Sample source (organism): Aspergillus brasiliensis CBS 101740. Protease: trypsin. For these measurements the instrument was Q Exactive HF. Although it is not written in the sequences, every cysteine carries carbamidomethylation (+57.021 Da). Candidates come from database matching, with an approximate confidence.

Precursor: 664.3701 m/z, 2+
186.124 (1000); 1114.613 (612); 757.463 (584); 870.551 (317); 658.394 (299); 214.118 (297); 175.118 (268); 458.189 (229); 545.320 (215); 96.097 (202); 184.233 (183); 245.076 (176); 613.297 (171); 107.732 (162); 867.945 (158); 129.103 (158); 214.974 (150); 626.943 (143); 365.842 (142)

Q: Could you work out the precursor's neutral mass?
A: 1326.726 Da, from (m/z − 1.00728) × 2.

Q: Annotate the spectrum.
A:
mz,ion
175.12,y1 +R
545.32,y5
658.39,y6 +I
757.46,y7 +V
870.55,y8 +I
1114.61,y10 +DE
214.12,b2 +NV
458.19,b4 +DE
186.12,a2
245.08,internal DE

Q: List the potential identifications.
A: NVDEIVINAGKR (high, 99%)

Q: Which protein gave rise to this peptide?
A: NAD(P)-binding domain-containing protein (ASPBRDRAFT_46826, A0A1L9UAC9), residues 152 to 163.